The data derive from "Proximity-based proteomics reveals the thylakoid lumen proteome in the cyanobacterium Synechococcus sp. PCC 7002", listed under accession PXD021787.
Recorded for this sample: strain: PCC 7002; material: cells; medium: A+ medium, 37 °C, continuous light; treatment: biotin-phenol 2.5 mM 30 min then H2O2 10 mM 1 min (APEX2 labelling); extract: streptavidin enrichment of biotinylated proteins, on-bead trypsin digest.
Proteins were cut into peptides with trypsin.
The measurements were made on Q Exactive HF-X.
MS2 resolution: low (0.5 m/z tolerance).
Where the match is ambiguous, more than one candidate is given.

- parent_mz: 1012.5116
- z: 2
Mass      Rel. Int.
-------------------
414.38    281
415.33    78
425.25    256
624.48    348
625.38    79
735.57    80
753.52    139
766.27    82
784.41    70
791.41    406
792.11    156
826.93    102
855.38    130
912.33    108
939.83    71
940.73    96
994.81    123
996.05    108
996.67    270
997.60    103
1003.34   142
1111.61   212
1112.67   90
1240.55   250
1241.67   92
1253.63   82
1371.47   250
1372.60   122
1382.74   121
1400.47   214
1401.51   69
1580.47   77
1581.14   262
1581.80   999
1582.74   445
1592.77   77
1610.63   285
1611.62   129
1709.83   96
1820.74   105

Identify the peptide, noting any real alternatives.
GSGIGAPLMEDGWEPLPIGK (0.99)

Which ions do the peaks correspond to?
414.38 y4
425.25 b6-H2O
624.48 y6
735.57 y7-H2O
753.52 y7
766.27 b9-H2O
784.41 b9
791.41 y14++
826.93 y15++
855.38 y16++
912.33 y17++
940.73 y18++
996.67 y9
997.60 y9 13C
1003.34 parent-H2O++
1111.61 y10
1112.67 y10 13C
1240.55 y11
1241.67 y11 13C
1253.63 b13-H2O
1371.47 y12
1372.60 y12 13C
1382.74 b14-H2O
1400.47 b14
1401.51 b14 13C
1581.80 y14
1582.74 y14 13C
1592.77 b16-H2O
1610.63 b16
1611.62 b16 13C
1709.83 y16
1820.74 b18

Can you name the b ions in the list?
b9, b14, b16 and b18.

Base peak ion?
That peak, m/z 1581.80, is y14: the last 14 residues (PLMEDGWEPLPIGK), charge 1+.

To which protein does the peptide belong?
1-deoxy-D-xylulose-5-phosphate synthase (dxs, B1XKC5, Picosynechococcus sp.), residues 479 to 498.